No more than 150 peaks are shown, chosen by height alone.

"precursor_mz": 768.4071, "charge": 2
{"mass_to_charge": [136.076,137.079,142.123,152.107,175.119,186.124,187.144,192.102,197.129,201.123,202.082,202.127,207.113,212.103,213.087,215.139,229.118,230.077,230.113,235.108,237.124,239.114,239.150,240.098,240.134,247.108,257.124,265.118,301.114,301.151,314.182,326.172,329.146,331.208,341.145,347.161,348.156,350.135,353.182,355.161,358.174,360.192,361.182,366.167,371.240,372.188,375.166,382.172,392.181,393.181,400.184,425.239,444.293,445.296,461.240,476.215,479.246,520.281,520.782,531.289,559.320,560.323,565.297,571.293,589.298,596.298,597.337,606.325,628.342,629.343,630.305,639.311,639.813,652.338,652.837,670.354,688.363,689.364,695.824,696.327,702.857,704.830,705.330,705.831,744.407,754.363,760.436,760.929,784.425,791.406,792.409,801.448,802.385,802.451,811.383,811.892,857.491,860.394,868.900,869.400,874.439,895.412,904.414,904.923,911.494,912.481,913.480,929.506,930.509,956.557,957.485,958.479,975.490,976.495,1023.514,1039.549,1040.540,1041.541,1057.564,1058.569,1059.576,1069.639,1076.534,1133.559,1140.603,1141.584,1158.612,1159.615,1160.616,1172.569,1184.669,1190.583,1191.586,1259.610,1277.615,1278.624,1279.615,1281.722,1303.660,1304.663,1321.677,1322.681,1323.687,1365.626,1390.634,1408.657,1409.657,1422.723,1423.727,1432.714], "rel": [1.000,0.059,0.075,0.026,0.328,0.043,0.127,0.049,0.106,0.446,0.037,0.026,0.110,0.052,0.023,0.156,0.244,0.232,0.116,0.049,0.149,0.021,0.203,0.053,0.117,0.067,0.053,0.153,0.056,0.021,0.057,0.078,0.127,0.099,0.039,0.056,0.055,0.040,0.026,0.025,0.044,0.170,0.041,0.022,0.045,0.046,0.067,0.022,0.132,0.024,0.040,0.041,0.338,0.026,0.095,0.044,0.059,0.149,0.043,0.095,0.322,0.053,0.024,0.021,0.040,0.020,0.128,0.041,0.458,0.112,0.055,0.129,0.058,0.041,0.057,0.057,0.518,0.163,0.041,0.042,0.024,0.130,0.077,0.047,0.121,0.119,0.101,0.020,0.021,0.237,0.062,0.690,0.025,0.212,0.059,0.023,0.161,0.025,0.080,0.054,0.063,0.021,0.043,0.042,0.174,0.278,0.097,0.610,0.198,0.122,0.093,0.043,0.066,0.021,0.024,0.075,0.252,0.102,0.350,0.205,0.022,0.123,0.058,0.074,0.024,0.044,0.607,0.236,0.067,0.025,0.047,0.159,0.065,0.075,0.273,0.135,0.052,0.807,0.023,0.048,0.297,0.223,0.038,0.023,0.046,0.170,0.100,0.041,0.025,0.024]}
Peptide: LTYTQQLEDLK[Formyl]R [90%]
Mods: formylation on K11 | Elemental formula: C67H110N18O23 | Bonds covered: 11 of 11 | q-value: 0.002 | Source protein: Myosin-7 (Myh7, Q91Z83) | Protein positions: 1306-1317 | Order taken from the database: none
Peak annotations: 136.076: immonium Y | 137.079: immonium Y iso1 | 175.119: y1+ | 187.144: a2+ | 197.129: b2-H2O+ | 201.123: internal DL-CO | 202.127: internal DL-CO iso1 | 212.103: internal TQ-H2O | 215.139: b2+ | 229.118: internal DL | 230.113: internal TQ | 237.124: internal TY-CO | 247.108: internal TY-H2O | 257.124: internal QQ | 265.118: internal TY | 314.182: y2-NH3+ | 331.208: y2+ | 348.156: internal TYT-H2O | 358.174: internal TQQ | 360.192: b3-H2O+ | 366.167: internal TYT | 444.293: y3+ | 445.296: y3+ iso1 | 461.240: b4-H2O+ | 479.246: b4+ | 520.281: y8-H2O++ | 520.782: y8-H2O++ iso1 | 559.320: y4+ | 560.323: y4+ iso1 | 571.293: y9-NH3++ | 589.298: b5-H2O+ | 652.338: y10-H2O++ | 652.837: y10-H2O++ iso1 | 670.354: y5-H2O+ | 688.363: y5+ | 689.364: y5+ iso1 | 702.857: y11-H2O++ | 784.425: y6-NH3+ | 801.448: y6+ | 802.451: y6+ iso1 | 911.494: y7-H2O+ | 912.481: y7-NH3+ | 913.480: y7-NH3+ iso1 | 929.506: y7+ | 930.509: y7+ iso1 | 1039.549: y8-H2O+ | 1040.540: y8-NH3+ | 1041.541: y8-NH3+ iso1 | 1057.564: y8+ | 1058.569: y8+ iso1 | 1059.576: y8+ iso2 | 1140.603: y9-H2O+ | 1141.584: y9-NH3+ | 1158.612: y9+ | 1159.615: y9+ iso1 | 1160.616: y9+ iso2 | 1303.660: y10-H2O+ | 1321.677: y10+ | 1322.681: y10+ iso1 | 1323.687: y10+ iso2 | 1422.723: y11+ | 1423.727: y11+ iso1

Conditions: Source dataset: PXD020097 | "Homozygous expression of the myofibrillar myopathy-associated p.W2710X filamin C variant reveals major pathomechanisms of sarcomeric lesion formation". The sample analysed here came from Mus musculus. Conditions of this sample: material: soleus muscle fiber sarcoplasm, laser-microdissected; extract: tryptic digest. The protease here was trypsin. The data come from Q Exactive.